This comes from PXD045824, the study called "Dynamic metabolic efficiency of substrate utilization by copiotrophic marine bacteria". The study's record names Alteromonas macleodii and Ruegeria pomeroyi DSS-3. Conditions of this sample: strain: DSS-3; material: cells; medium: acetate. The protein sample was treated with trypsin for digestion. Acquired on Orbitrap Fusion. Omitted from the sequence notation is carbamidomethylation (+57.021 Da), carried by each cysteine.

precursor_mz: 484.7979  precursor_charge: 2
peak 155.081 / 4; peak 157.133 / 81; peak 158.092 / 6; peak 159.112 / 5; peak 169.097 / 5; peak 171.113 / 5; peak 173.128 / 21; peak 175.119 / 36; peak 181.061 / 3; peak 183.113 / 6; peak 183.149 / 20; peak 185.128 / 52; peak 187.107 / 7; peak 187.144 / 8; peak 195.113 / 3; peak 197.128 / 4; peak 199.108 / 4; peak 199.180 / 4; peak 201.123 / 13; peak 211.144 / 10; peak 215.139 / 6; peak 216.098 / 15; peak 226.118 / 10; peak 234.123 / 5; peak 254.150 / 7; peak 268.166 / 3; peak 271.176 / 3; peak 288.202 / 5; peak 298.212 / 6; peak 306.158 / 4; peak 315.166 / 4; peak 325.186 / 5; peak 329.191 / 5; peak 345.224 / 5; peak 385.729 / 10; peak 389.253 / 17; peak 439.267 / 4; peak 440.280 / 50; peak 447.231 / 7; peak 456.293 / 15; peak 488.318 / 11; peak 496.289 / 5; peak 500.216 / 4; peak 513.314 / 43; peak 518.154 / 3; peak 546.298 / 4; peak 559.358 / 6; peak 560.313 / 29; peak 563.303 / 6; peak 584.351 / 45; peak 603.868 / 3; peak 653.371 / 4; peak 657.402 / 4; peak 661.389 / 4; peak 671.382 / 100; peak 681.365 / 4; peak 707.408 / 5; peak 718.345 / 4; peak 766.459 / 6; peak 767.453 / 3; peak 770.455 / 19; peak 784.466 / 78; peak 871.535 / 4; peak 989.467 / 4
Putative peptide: AILSAGPLAR
Match confidence: 0.95
Modifications: none
Theoretical neutral mass: 967.5815 Da
Precursor error: -0.2 ppm
Explained intensity: 66%
Cleavages seen: 6 of 9
Source protein: PAN domain protein (SPO0133, Q5LWT4)
Location: 1342-1351
Neutral mass: 967.581 Da
Stretches of unproven order: A1-I2, P7-A9
Fragment matches:
internal GP	155.081
a2+	157.133
y1-NH3+	158.092
internal LS-CO	173.128
y1+	175.119
internal LS-H2O	183.113
internal PL-CO	183.149
b2+	185.128
internal LS	201.123
internal PL	211.144
internal SAG	216.098
internal AGP	226.118
internal GPL	268.166
b3+	298.212
y4-NH3+	439.267
y4+	456.293
y5-NH3+	496.289
y5+	513.314
y6+	584.351
y7-H2O+	653.371
y7+	671.382
y8-H2O+	766.459
y8+	784.466